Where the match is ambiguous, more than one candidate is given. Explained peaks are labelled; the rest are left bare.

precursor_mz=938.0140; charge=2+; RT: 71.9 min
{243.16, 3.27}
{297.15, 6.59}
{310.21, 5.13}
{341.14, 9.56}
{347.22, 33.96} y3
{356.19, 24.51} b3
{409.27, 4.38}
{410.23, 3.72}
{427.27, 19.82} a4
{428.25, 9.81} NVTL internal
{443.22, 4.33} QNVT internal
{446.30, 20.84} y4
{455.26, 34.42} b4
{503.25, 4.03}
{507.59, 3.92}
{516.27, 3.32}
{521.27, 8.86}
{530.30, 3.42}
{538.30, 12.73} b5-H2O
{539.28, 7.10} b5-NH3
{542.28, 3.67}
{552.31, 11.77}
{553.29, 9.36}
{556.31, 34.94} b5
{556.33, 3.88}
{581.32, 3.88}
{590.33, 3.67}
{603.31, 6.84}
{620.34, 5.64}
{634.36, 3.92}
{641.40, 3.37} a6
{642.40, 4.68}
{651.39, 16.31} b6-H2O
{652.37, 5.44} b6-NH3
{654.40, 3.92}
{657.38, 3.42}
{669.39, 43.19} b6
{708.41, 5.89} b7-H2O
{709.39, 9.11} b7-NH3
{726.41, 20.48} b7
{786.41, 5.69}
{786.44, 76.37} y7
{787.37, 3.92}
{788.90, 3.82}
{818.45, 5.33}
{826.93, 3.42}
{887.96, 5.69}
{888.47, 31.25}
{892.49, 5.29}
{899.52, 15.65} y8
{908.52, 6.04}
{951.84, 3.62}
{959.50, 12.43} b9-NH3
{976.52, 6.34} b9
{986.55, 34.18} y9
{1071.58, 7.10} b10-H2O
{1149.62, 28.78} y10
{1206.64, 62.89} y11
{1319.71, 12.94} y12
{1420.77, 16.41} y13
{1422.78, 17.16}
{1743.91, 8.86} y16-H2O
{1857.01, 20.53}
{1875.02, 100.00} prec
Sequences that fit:
  IQNVTLGYSLPQDVISK (98%)
Modifications: none
Molecular formula: C84H139N21O27
Monoisotopic mass: 1874.0149 Da
Order not fixed by the main ion series: I1-N3, P11-D13, I15-K17

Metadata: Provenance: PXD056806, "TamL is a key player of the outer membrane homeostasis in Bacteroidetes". Sample source (organism): Flavobacterium johnsoniae. Sample details: medium: CYE medium. The digestion used trypsin. MS instrument: timsTOF Pro.